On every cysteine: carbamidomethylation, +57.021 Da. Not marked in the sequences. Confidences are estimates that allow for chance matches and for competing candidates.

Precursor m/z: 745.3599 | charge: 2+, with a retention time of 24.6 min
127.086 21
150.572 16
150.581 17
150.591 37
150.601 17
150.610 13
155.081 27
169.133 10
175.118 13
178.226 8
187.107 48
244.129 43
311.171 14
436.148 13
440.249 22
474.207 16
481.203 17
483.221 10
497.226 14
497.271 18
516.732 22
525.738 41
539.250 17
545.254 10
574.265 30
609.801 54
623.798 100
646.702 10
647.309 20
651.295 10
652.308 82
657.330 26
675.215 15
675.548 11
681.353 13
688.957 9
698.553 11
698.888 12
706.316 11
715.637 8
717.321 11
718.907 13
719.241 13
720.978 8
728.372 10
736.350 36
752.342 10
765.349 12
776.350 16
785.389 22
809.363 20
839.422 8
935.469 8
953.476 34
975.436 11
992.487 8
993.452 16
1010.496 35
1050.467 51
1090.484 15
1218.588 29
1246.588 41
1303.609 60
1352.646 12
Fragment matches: 187.107 [y2] | 244.129 [y3] | 440.249 [y5] | 497.271 [y6] | 681.353 [y8] | 839.422 [y10] | 1352.646 [y15] | 651.295 [b6] | 752.342 [b7] | 809.363 [b8] | 993.452 [b10] | 497.226 [b10 2+] | 1050.467 [b11] | 525.738 [b11 2+] | 574.265 [b12 2+] | 1246.588 [b13] | 623.798 [b13 2+] | 1303.609 [b14] | 652.308 [b14 2+] | 975.436 [b10-H2O] | 516.732 [b11-H2O 2+] | 1218.588 [a13] | 736.350 [p-H2O 2+] | 127.086 [int. GP-CO] | 155.081 [int. GP] | 311.171 [int. GPVG]
Peptide call: HGNRGETGPSGPVGPA
P(correct): 99%
Competing matches: none
Mods: none
Chemical formula: C61H96N22O22
Theoretical neutral mass: 1488.7070 Da
Error: -1.1 ppm
Matched intensity: 57%
Bond coverage: 9 of 15
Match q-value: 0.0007
Species: Homo sapiens
Observed mass: 1488.705 Da
Cleavage: one end was not made by the enzyme
Residues the ladder does not order: G2-E6, P9-S10, P15-A16

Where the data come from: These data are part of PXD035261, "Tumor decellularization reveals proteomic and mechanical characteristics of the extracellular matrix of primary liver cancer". Organism(s): Homo sapiens. Proteins were proteolysed with trypsin. Acquired on Orbitrap Fusion Lumos with HCD.